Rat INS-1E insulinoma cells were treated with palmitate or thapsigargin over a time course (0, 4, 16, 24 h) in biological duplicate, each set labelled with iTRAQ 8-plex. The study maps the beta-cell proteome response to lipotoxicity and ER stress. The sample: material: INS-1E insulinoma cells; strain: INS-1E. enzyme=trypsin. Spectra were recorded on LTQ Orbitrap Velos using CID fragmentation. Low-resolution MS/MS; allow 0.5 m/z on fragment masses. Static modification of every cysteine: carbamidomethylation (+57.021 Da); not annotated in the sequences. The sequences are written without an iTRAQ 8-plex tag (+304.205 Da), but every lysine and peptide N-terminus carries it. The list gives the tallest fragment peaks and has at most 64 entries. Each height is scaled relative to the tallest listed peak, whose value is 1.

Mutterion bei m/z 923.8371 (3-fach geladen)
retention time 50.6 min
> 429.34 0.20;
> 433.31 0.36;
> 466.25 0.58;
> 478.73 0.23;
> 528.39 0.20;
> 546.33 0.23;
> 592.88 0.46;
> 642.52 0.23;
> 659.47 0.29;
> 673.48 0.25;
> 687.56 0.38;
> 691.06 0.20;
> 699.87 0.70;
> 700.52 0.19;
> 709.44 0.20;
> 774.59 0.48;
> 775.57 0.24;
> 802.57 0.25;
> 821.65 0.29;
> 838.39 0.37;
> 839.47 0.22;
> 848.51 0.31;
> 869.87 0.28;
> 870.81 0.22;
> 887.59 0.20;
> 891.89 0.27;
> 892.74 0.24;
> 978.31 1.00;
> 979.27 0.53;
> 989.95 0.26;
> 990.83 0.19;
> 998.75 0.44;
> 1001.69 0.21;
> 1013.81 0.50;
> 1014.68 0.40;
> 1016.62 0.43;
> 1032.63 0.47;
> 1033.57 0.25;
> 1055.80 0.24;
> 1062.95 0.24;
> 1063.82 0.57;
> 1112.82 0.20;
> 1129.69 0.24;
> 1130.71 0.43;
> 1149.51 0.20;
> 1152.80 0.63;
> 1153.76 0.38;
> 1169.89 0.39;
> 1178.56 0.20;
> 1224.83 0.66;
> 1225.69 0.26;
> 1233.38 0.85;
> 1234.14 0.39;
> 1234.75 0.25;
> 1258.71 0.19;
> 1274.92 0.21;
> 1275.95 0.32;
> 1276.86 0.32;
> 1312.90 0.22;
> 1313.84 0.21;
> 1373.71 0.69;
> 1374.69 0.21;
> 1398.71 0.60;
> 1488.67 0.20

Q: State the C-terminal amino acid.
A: R (arginine).

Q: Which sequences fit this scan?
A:
  QLLDQVEQIQKEQDYQR - near certain

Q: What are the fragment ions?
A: 433.31 (b_1); 466.25 (y_3); 528.39 (b_2-H2O); 546.33 (b_2); 642.52 (b_3-NH3); 659.47 (b_3); 691.06 (y_8-H2O²⁺); 699.87 (y_8²⁺); 709.44 (y_5); 774.59 (b_4); 775.57 (b_4 isotope); 838.39 (y_6); 839.47 (y_6 isotope); 998.75 (y_13²⁺); 1001.69 (b_6); 1112.82 (y_15²⁺); 1130.71 (b_7); 1152.80 (b_14²⁺); 1258.71 (b_8); 1398.71 (y_8)

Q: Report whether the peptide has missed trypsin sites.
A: Total missed: 1 (after K11).